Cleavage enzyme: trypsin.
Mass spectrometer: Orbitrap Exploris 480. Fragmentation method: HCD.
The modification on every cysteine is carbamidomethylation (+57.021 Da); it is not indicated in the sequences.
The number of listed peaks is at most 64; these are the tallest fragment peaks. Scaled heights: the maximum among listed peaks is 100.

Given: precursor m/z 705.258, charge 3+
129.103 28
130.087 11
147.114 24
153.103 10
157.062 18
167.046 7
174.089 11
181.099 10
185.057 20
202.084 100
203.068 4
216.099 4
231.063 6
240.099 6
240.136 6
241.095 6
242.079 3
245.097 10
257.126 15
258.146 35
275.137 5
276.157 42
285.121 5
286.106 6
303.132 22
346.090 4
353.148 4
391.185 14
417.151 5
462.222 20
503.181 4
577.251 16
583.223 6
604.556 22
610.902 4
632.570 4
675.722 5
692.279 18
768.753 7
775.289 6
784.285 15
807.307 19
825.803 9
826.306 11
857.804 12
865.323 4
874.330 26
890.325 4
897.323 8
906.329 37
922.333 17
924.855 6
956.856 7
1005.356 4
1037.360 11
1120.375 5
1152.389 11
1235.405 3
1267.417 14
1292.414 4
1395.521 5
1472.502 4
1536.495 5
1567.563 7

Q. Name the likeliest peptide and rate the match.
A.
1) SNTPM[+15.9949]GDKDDDDDDDADEK (confidence 0.99)

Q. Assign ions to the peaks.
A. [(129.103, "y1-H2O"), (130.087, "y1-NH3"), (147.114, "y1"), (174.089, "a2"), (185.057, "b2-NH3"), (202.084, "b2"), (203.068, "int DD-CO"), (216.099, "int NT"), (231.063, "int DD"), (245.097, "int PM[+15.9949]"), (258.146, "y2-H2O"), (275.137, "a3"), (276.157, "y2"), (285.121, "b3-H2O"), (286.106, "b3-NH3"), (303.132, "b3"), (346.090, "int DDD"), (391.185, "y3"), (462.222, "y4"), (577.251, "y5"), (604.556, "y16+++"), (692.279, "y6"), (784.285, "y14++"), (807.307, "y7"), (825.803, "y15-CH4SO++"), (826.306, "y15-CH4SO++ isotope"), (857.804, "y15++"), (874.330, "y16-CH4SO++"), (897.323, "y16-H2O++"), (906.329, "y16++"), (922.333, "y8"), (924.855, "y17-CH4SO++"), (956.856, "y17++"), (1005.356, "y18-NH3++"), (1037.360, "y9"), (1152.389, "y10"), (1267.417, "y11"), (1395.521, "y12"), (1567.563, "y14")]